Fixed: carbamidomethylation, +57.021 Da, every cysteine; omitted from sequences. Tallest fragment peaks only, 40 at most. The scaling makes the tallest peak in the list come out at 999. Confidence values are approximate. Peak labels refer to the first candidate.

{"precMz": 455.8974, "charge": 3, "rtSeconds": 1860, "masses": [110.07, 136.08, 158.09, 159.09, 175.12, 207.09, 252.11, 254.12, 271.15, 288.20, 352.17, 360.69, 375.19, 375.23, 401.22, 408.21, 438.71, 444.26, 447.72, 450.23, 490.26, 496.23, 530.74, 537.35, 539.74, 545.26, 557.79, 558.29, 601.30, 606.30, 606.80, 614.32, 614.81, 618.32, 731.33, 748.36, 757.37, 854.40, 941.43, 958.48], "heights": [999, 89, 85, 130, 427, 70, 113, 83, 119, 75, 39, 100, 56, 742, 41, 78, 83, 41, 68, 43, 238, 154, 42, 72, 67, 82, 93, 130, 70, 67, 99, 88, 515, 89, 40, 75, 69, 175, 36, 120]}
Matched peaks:
* 175.12 = y1+ +R
* 288.20 = y2+ +I
* 375.23 = y3+ +S
* 490.26 = y4+ +N(+0.98)
* 618.32 = y5+ +Q
* 958.48 = y8+ +PGW
* 557.79 = y9++ +R
* 614.81 = y10++ +N
* 252.11 = b2+ +HN
* 408.21 = b3+ +R
* 748.36 = b6+ +PGW
* 438.71 = b7++ +Q
* 496.23 = b8++ +N(+0.98)
* 539.74 = b9++ +S
* 158.09 = y1-NH3+
* 601.30 = y5-NH3+
* 606.30 = y10-NH3++
* 545.26 = b5-NH3+
* 731.33 = b6-NH3+
* 530.74 = b9-H2O++
* 450.23 = precursor-NH3+++
* 271.15 = NR internal
* 110.07 = immonium H
* 159.09 = immonium W
* 606.80 = y10-NH3++ 13C
Proposed peptides:
1. HNRPGWQN(+0.98)SIR: 0.99
Molecular formula: C58H88N22O17; Mass error: +0.4 ppm; Share of listed intensity explained: 80%; Source protein: Forkhead box protein S1 (FOXS1, O43638); Protein's organism: Homo sapiens; Order not shown by the fragments: P4-W6

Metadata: Sample species: Homo sapiens. For digestion, trypsin was used. The peptide ions were fragmented by HCD.